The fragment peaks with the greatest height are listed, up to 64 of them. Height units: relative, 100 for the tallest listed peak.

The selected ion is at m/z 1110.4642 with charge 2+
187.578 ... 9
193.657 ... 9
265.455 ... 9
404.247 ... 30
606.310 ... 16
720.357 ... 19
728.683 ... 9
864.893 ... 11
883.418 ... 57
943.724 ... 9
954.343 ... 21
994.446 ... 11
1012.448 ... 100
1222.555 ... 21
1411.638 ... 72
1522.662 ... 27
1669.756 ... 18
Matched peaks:
404.247,y4
606.310,y6
720.357,y7
883.418,y8
994.446,y9-H2O
1012.448,y9
1222.555,y11-NH3
1411.638,y13
1522.662,y14-NH3
Possible identities:
1) YSDGEEQGDQVEYNSDGSIK (probable)
Mods: none; Chemical formula: C91H134N24O41; Matched intensity: 79%; Bonds covered: 6 of 19; Observed mass: 2218.914 Da

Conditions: The sample was sourced from Flavobacterium johnsoniae. The study asks which PorP/SprF-like shuttle proteins recognize Type B C-terminal domains (CTDs) of type IX secretion substrates in Flavobacterium johnsoniae. Strains producing sfGFP fused to various CTDs, or periplasmic sfGFP as a control, were cross-linked and anti-GFP pull-downs were analysed by label-free quantitative proteomics, with three biological replicates each injected three times. Cells cross-linked with DSSO, lysed in DDM, anti-GFP agarose pull-down, short SDS-PAGE stacking, in-gel trypsin digest; nanoLC C18 50 cm, Q Exactive Plus, data-dependent top-10 HCD, label-free quantification. Sample conditions: strain: CJ1827 (streptomycin-resistant derivative of ATCC 17061); material: cell lysate; medium: Casitone Yeast Extract (CYE); extract: anti-GFP co-immunoprecipitation after DSSO cross-linking. Digest: trypsin. Which instrument? Q Exactive Plus. These are deconvoluted peaks, so an ion of higher charge, the precursor included, can appear at its 1+ m/z.